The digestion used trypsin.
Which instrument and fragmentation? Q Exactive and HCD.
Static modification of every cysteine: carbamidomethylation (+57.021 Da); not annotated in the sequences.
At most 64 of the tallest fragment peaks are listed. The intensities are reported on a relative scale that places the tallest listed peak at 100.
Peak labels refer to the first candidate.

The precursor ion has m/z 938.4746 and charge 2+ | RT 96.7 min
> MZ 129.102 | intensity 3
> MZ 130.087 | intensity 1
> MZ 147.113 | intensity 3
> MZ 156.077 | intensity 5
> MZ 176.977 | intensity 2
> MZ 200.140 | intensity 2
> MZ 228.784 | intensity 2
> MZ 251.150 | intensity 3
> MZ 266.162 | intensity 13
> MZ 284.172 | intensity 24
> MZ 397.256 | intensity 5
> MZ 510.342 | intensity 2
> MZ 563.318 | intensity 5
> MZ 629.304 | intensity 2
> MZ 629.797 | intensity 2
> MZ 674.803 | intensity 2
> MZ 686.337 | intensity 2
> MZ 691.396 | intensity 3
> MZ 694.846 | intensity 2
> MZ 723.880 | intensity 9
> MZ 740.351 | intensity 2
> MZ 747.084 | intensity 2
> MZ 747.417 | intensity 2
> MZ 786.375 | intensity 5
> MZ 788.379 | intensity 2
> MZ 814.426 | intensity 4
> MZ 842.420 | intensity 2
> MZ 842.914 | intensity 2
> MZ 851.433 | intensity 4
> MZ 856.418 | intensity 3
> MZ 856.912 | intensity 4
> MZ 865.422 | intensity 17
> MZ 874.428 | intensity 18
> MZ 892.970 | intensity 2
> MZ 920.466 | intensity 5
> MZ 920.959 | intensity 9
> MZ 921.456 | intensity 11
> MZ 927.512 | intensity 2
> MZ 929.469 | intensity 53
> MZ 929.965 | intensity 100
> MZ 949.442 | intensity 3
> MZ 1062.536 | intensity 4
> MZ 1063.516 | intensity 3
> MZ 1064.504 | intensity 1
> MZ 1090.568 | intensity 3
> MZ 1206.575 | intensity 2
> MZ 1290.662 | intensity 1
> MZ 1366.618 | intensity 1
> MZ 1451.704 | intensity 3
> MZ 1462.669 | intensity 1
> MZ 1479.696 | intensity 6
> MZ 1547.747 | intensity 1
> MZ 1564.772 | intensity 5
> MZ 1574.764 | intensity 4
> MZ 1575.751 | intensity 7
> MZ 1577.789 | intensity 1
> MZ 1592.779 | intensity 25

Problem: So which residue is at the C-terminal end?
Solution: Lysine, K.

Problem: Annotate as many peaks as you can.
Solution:
y1+ 147.113
y2+ 284.172
y3+ 397.256
y4+ 510.342
y7+ 814.426
y8+ 927.512
y9+ 1090.568
y11+ 1290.662
y12++ 723.880
b7+ 786.375
b8+ 949.442
b9+ 1062.536
b11+ 1206.575
b12+ 1366.618
b13+ 1479.696
b13++ 740.351
b14+ 1592.779
b15++ 865.422
y1-H2O+ 129.102
y1-NH3+ 130.087
y2-H2O+ 266.162
b12-H2O++ 674.803
b13-NH3+ 1462.669
b14-H2O+ 1574.764
b14-NH3+ 1575.751
b14-NH3++ 788.379
b15-H2O++ 856.418
b15-NH3++ 856.912
a2+ 200.140
a13+ 1451.704
parent-H2O++ 929.469
parent-NH3++ 929.965
internal LH 251.150

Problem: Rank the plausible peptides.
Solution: QVSDRAEYLGSCLLHK, 0.99